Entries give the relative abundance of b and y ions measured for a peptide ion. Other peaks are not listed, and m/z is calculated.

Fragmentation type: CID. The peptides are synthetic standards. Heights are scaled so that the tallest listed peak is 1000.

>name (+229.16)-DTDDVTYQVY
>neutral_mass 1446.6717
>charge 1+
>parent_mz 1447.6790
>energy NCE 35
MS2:
561.272, 140 = b3;
676.299, 390 = b4;
775.367, 200 = b5;
876.415, 180 = b6;
1039.478, 260 = b7;
1167.537, 900 = b8;
1266.605, 1000 = b9

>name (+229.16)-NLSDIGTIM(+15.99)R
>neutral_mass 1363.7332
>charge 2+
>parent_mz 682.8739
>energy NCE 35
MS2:
344.213, 70 = b1;
457.297, 60 = b2;
544.329, 30 = b3;
593.308, 40 = y5;
659.356, 1000 = b4;
706.392, 500 = y6;
772.440, 60 = b5;
821.419, 20 = y7;
829.462, 30 = b6;
908.451, 50 = y8;
930.509, 40 = b7;
1021.535, 30 = y9;
1043.593, 50 = b8;
1190.629, 30 = b9

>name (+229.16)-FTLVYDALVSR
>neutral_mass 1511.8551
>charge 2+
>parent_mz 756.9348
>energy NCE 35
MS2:
262.151, 10 = y2;
361.219, 10 = y3;
377.239, 130 = b1;
474.303, 20 = y4;
478.286, 130 = b2;
545.341, 1000 = y5;
568.819, 10 = y10^2+;
591.370, 200 = b3;
660.367, 70 = y6;
690.439, 330 = b4;
823.431, 180 = y7;
853.502, 70 = b5;
922.499, 190 = y8;
968.529, 860 = b6;
1035.583, 140 = y9;
1039.566, 160 = b7;
1136.631, 280 = y10;
1152.650, 110 = b8;
1251.719, 60 = b9;
1338.751, 40 = b10

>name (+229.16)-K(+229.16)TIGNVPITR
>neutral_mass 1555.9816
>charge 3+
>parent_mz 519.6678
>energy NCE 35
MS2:
175.119, 110 = y1;
243.655, 20 = y4^2+;
276.167, 20 = y2;
294.218, 120 = b1^2+;
344.742, 260 = b2^2+;
378.722, 60 = y7^2+;
401.284, 380 = b3^2+;
429.794, 90 = b4^2+;
486.303, 900 = y4;
536.350, 1000 = b6^2+;
585.372, 150 = y5;
587.428, 30 = b1;
641.418, 590 = b8^2+;
691.942, 290 = b9^2+;
699.415, 320 = y6;
756.436, 330 = y7;
869.520, 70 = y8;
970.568, 70 = y9;
972.624, 40 = b5;
1071.693, 80 = b6

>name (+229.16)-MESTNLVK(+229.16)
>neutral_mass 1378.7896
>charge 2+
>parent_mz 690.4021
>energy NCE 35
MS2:
361.211, 310 = b1;
376.276, 1000 = y1;
445.779, 10 = y6^2+;
475.344, 450 = y2;
490.253, 690 = b2;
577.285, 250 = b3;
588.428, 270 = y3;
678.333, 130 = b4;
702.471, 240 = y4;
792.376, 300 = b5;
803.519, 240 = y5;
890.551, 670 = y6;
905.460, 470 = b6;
1004.528, 700 = b7;
1019.593, 410 = y7

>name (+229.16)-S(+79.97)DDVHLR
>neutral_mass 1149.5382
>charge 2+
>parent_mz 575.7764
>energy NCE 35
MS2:
175.119, 170 = y1;
262.669, 50 = y4^2+;
288.203, 210 = y2;
320.182, 30 = y5^2+;
377.696, 160 = y6^2+;
397.169, 90 = b1;
425.262, 240 = y3;
432.179, 150 = b5^2+;
488.721, 160 = b6^2+;
512.195, 1000 = b2;
524.330, 770 = y4;
627.222, 440 = b3;
639.357, 370 = y5;
726.291, 250 = b4;
754.384, 120 = y6;
863.350, 70 = b5;
976.434, 130 = b6